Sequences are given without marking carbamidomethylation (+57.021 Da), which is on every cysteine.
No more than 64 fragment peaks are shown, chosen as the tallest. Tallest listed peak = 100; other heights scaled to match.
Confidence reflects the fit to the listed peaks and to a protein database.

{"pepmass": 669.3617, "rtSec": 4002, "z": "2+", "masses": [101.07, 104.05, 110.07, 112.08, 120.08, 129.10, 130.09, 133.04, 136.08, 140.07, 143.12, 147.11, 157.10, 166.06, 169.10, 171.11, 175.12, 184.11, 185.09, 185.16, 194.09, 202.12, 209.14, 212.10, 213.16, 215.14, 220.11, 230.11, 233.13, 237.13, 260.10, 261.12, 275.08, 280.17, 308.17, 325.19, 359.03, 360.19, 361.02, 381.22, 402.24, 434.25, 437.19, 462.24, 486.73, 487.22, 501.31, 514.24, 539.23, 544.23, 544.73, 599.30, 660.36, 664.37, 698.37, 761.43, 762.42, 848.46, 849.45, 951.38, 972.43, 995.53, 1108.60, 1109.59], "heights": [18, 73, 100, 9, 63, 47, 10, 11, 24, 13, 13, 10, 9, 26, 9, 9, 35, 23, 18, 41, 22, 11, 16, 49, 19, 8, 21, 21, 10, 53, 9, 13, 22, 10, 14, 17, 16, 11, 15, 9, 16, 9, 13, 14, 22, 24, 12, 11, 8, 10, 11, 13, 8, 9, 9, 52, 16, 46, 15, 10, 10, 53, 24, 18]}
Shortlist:
#1 QTIFSPYVLNR | 0.99
PTMs: none
Monoisotopic mass: 1336.7139 Da
Error: -3.8 ppm
Bonds covered: 8 of 10
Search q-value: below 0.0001
Protein: TonB-dependent receptor (NITMOv2_1614, A0A0K2GAR6)
Protein positions: 413-423
Organism: Nitrospira moscoviensis
Order not shown by the fragments: Q1-T2, L9-N10
Interpreted peaks:
101.07 a1
120.08 imm F
136.08 imm Y
175.12 y1
202.12 a2
212.10 b2-18
230.11 b2
325.19 b3-18
360.19 PYV internal
381.22 y6^2
402.24 y3
501.31 y4
660.36 precursor-18^2
664.37 y5
761.43 y6
848.46 y7
995.53 y8
1108.60 y9

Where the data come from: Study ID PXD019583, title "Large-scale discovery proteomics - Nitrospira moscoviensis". The sample was taken from Nitrospira moscoviensis. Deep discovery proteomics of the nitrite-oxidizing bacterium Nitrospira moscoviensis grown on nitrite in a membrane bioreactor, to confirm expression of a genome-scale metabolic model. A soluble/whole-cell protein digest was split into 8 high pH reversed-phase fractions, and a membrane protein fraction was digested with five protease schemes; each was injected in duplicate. Recorded for this sample: run type: fraction series; strain: M-1; genome: NZ_CP011801.1; material: cells; medium: NOB mineral salts medium with nitrite; setting: membrane bioreactor, steady state; extract: soluble protein fraction, high pH reversed-phase fractionated; fraction: high pH fraction 6. The proteins were cleaved with trypsin. Mass spectrometer used: Q Exactive.